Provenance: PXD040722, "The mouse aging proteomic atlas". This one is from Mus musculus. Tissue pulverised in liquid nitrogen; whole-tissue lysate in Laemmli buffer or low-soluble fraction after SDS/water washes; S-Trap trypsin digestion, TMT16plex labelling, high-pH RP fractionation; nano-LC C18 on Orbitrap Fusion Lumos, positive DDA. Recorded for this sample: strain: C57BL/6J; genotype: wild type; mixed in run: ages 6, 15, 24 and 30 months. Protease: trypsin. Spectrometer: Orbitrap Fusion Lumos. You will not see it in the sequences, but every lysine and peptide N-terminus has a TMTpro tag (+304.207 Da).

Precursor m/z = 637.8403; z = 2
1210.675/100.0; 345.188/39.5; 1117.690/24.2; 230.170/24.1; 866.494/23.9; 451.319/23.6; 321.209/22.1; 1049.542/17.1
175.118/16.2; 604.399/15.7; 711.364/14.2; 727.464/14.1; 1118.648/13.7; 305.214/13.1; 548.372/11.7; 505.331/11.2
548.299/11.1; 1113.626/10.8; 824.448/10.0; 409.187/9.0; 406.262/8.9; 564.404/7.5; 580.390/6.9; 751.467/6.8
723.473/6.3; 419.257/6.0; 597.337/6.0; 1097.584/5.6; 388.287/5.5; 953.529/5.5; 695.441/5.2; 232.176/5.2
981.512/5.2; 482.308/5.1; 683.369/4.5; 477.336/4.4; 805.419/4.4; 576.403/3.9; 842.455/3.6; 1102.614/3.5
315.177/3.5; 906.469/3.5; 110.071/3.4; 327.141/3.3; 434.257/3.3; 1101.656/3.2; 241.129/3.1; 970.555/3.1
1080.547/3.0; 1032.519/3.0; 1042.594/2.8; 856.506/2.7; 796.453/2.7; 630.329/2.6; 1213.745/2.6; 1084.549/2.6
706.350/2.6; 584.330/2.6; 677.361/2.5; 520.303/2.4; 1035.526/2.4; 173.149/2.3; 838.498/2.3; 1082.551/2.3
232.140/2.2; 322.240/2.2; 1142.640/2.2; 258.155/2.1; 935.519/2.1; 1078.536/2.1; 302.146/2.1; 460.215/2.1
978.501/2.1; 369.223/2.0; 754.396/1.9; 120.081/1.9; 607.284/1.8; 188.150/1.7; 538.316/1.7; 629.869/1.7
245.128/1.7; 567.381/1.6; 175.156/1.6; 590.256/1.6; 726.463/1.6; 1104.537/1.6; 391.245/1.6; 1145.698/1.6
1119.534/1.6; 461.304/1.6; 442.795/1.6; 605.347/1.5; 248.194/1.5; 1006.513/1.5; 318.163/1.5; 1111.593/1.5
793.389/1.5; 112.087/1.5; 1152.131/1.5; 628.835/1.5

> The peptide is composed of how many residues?
8 amino acid residues.

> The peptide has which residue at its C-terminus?
R, arginine.

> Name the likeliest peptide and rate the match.
TVVFDSM(ox)R 0.99

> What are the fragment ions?
immonium R-17 112.087
immonium F 120.081
y1 175.118
y2-64 258.155
intact tag 305.214
y5-18^2 327.141
y3-64 345.188
b1 406.262
y3 409.187
y4-64 460.215
a2 477.336
b2 505.331
a3 576.403
b3 604.399
y5-64 607.284
p-18^2 628.835
y6-64 706.350
a4 723.473
b4 751.467
y7-64 805.419
a5 838.498
b5 866.494
b6-18 935.519
b6 953.529
b7-18 1082.551

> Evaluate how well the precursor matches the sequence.
Referenced to the computed m/z of 637.8403, the error is -0.1 ppm.